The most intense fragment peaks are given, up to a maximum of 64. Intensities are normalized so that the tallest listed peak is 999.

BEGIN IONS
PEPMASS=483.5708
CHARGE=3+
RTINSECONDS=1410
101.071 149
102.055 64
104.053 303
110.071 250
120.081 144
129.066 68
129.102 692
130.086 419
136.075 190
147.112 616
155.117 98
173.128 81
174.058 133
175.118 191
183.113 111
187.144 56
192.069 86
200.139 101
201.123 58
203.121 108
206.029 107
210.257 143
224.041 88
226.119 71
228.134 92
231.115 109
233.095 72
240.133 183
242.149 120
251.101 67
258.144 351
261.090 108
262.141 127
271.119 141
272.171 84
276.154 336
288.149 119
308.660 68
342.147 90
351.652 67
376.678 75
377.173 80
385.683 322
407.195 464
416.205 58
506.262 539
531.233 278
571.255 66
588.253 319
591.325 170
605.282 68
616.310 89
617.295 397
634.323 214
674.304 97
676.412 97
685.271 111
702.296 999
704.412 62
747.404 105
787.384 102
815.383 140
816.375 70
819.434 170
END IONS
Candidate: MRQDGNLQVMEK
Reliability: 50%
Alternative assignments: MRQDGNIQVMEK [50%]
Precursor neutral mass: 1447.691 Da
Fragment ions (best match): 101.071 is imm Q | 102.055 is imm E | 104.053 is imm M | 129.102 is y1-H2O | 130.086 is y1-NH3 | 147.112 is y1 | 200.139 is NL-CO internal | 203.121 is VM-CO internal | 228.134 is NL internal | 231.115 is VM internal | 233.095 is ME-CO internal | 242.149 is LQ internal | 258.144 is y2-H2O | 261.090 is ME internal | 271.119 is b2-NH3 | 276.154 is y2 | 288.149 is b2 | 308.660 is y5-H2O++ | 351.652 is b6++ | 407.195 is y3 | 416.205 is b3 | 506.262 is y4 | 531.233 is b4 | 588.253 is b5 | 616.310 is y5-H2O | 617.295 is y5-NH3 | 634.323 is y5 | 674.304 is a6 | 685.271 is b6-NH3 | 702.296 is b6 | 747.404 is y6 | 787.384 is a7 | 815.383 is b7

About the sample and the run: Proteins were proteolysed with trypsin. Which instrument? Q Exactive HF.